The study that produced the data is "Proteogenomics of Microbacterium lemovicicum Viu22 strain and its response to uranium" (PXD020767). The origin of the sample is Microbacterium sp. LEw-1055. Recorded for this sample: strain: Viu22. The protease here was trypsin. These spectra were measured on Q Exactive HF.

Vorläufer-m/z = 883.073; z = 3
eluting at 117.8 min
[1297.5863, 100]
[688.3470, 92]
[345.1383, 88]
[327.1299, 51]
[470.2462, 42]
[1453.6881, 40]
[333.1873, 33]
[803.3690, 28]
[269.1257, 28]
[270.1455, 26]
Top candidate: SSSTVFWNGPMGVFEFADFAHGTR
How sure: fairly high
Modifications: none
Chemical formula: C121H167N31O35S
Calculated mass: 2646.1962 Da
Share of listed intensity explained: 85%
Cleavages seen: 6 of 23
Explained peaks:
y(11) 1297.5863
y(6) 688.3470
b(4)-H2O 345.1383
y(4) 470.2462
y(13) 1453.6881
y(3) 333.1873
y(7) 803.3690
int NGP 269.1257